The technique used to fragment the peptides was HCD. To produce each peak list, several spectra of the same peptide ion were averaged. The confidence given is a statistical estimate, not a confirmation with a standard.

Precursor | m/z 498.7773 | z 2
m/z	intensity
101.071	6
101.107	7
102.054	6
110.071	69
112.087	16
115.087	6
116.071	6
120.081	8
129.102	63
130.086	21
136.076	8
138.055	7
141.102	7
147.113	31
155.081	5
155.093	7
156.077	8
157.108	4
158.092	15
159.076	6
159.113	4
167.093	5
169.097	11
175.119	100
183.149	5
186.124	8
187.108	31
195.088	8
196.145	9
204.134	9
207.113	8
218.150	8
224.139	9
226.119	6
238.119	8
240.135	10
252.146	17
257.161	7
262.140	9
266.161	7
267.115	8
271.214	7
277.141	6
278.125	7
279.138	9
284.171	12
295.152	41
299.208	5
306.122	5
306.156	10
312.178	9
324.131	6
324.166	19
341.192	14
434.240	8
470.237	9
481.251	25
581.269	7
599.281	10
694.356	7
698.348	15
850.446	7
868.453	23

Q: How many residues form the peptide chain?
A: Residues: 9.

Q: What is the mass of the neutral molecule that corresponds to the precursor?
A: 995.540 Da, found by subtracting 1.00728 from the m/z and multiplying the difference by 2.

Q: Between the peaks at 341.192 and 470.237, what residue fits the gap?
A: Delta = 129.045; match: glutamate (E) (residue mass 129.043).

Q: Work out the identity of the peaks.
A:
a1 101.107
immonium E 102.054
immonium H 110.071
y1-H2O 129.102
y1-NH3 130.086
y1 147.113
b2-NH3 169.097
b2 186.124
y2-H2O 266.161
a3 271.214
y2 284.171
b3 299.208
int(EGH-H2O) 306.122
int(EGH) 324.131
y3-NH3 324.166
y3 341.192
y4 470.237
y5-H2O 581.269
y5 599.281
y6 698.348
b8 850.446
y8 868.453

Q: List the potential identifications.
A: KGIVEEGHK
P(correct): 99%
Lower-ranked matches: none found

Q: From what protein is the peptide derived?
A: Aerobic respiration control sensor protein ArcB (arcB, P0AEC3), residues 710 to 718.